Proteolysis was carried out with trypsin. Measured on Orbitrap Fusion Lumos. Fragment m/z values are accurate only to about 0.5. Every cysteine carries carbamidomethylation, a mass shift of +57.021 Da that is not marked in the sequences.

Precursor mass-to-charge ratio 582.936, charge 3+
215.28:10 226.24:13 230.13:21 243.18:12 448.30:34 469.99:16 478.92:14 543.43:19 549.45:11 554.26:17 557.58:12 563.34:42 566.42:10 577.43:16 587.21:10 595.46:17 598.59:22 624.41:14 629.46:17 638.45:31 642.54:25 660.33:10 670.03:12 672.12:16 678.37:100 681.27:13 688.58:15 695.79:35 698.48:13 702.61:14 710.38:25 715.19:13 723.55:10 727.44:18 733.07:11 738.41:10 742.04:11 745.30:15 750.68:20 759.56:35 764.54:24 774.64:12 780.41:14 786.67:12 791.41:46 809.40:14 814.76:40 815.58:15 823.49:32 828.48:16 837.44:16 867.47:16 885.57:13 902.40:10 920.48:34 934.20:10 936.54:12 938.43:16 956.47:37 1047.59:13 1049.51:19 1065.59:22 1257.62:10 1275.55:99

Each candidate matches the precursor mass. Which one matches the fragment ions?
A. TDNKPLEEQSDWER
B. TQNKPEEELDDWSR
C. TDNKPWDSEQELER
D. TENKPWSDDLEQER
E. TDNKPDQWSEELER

TQNKPEEELDDWSR, option B. Number of matched b and y ions: 5 for A, 16 for B, 4 for C, 2 for D and 3 for E.

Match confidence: near certain
Ion assignments:
mz,ion
448.30,y3 +WSR
563.34,y4 +D
678.37,y5 +D
791.41,y6 +L
920.48,y7 +E
1049.51,y8 +E
1275.55,y10 +PE
638.45,y10++
702.61,y11++ +K
759.56,y12++ +N
823.49,y13++ +Q
230.13,b2 +TQ
698.48,b6
956.47,b8 +EE
478.92,b8++
660.33,y5-H2O
1257.62,y10-H2O
629.46,y10-H2O++
809.40,b7-H2O
938.43,b8-H2O
469.99,b8-H2O++